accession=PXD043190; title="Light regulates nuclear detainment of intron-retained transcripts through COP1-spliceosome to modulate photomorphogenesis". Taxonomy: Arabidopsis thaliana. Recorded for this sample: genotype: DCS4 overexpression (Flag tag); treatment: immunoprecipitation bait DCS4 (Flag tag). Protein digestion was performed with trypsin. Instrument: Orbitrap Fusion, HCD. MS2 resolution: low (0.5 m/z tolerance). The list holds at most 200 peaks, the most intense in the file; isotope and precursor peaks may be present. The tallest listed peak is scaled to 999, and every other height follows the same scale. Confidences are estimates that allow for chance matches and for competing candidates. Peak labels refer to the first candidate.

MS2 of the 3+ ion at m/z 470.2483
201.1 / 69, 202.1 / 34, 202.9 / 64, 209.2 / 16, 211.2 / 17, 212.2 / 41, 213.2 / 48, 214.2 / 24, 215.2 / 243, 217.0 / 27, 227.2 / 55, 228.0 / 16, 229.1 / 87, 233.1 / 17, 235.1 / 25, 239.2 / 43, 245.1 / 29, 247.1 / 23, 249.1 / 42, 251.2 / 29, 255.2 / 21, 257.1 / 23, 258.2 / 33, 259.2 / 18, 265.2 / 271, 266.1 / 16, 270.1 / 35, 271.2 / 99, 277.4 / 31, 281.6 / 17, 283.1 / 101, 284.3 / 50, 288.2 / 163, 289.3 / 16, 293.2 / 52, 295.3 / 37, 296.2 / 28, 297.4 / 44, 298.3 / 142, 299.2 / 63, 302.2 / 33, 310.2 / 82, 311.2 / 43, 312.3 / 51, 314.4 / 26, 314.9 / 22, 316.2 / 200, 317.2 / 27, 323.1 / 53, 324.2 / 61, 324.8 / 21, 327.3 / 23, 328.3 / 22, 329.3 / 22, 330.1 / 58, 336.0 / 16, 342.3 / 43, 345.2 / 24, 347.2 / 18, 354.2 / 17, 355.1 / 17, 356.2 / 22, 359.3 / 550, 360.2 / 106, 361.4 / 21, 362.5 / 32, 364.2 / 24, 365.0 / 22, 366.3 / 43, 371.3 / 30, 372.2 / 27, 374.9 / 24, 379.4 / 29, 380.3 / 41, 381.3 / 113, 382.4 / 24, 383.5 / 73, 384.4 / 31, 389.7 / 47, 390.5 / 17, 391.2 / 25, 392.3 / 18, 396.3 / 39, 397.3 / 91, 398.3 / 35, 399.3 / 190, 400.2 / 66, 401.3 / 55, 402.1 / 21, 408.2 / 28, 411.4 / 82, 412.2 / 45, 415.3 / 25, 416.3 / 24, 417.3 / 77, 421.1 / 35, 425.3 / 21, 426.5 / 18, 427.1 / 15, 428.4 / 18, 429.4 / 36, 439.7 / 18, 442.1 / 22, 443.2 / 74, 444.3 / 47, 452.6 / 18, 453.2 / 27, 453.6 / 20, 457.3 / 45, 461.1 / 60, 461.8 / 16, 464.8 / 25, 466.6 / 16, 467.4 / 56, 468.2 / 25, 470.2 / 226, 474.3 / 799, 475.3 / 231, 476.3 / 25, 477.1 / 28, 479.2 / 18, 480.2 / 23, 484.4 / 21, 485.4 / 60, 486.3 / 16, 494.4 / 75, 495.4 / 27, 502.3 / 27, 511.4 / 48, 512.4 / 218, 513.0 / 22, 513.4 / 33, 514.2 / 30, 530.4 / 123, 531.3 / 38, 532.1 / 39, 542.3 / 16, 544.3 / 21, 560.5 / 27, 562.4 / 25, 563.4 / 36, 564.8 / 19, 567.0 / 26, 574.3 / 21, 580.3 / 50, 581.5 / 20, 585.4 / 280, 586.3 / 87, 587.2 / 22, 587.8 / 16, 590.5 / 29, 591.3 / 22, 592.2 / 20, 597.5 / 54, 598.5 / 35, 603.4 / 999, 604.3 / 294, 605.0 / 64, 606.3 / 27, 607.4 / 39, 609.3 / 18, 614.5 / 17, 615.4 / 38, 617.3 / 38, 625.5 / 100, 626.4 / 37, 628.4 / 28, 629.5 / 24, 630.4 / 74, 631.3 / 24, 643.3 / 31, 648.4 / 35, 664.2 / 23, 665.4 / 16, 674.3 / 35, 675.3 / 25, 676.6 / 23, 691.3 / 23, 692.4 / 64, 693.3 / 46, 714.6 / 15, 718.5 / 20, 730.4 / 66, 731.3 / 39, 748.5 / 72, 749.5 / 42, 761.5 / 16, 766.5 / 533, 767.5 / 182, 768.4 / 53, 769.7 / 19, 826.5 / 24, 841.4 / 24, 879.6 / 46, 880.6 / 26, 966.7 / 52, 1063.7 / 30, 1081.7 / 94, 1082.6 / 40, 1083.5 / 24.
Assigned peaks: 288.2 [y2] | 359.3 [y3] | 474.3 [y4] | 603.4 [y5] | 766.5 [y6] | 879.6 [y7] | 966.7 [y8] | 215.2 [b2] | 530.4 [b5] | 271.2 [y2-NH3] | 585.4 [y5-H2O] | 310.2 [b3-H2O] | 512.4 [b5-H2O] | 625.5 [b6-H2O] | 360.2 [y3 13C] | 475.3 [y4 13C] | 531.3 [b5 13C] | 586.3 [y5-H2O 13C] | 604.3 [y5 13C] | 626.4 [b6-H2O 13C] | 767.5 [y6 13C] | 880.6 [y7 13C]
What it could be: {"LTLDSLYEDAIR": "99%"}
Calculated monoisotopic mass: 1407.7246 Da | Explained intensity: 43% | Backbone bonds with an ion: 8 of 11 | Measured neutral mass: 1407.723 Da | Residues whose order the peaks leave open: L1-T2, L3-D4, I11-R12